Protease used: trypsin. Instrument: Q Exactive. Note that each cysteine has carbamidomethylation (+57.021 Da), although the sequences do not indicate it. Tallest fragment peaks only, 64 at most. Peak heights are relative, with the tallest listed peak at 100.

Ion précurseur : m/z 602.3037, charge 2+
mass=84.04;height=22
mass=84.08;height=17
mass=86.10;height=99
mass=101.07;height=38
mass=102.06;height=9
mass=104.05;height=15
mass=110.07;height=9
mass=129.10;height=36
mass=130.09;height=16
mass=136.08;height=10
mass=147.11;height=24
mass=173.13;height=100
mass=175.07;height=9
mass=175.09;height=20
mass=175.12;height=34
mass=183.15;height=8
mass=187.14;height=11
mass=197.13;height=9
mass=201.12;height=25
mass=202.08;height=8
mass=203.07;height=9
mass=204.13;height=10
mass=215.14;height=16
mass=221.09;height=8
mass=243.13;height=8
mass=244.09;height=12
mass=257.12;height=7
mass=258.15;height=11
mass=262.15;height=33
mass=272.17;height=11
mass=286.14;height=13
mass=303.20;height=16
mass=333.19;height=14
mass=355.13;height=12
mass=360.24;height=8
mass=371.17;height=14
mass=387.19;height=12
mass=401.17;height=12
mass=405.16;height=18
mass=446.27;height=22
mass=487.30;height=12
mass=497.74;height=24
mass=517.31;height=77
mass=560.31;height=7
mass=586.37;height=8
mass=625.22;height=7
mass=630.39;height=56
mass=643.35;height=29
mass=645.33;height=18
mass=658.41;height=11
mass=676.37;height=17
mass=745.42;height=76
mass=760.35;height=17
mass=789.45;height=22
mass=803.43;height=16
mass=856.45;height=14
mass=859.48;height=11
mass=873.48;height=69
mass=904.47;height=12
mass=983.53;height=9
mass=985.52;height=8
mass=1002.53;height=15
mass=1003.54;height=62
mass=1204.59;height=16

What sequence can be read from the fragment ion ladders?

A neutral mass of 1202.593 Da follows from the precursor at m/z 602.3037 with charge 2+.

y ladder as read from the C-terminus, with water plus a proton (19.018) as the base:
y1 175.12: +156.10 = R
y2 262.15: +87.03 = S
y3 333.19: +71.04 = A
y4 446.27: +113.08 = L/I
y5 517.31: +71.04 = A
y6 630.39: +113.08 = L/I
y7 745.42: +115.03 = D
y8 873.48: +128.06 = Q
Last y ion to whole peptide (MH+): 330.12 = a stretch that the mass alone does not identify

Result: (330.12 Da)QDLALASR, incomplete where a mass is shown. L is written for L/I.

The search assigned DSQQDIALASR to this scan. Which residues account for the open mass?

330.12: DSQ, 330.118 by calculation
Peptide mass: 1202.589 Da (calculated).

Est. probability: 99%
Ion assignments: 175.12 [y1 +R]; 262.15 [y2 +S]; 333.19 [y3 +A]; 446.27 [y4 +L]; 517.31 [y5 +A]; 630.39 [y6 +I]; 745.42 [y7 +D]; 873.48 [y8 +Q]; 203.07 [b2 +DS]; 856.45 [y8-NH3]; 983.53 [y9-H2O]; 175.07 [a2]; 84.04 [imm. Q-NH3]; 86.10 [imm. L/I]; 101.07 [imm. Q]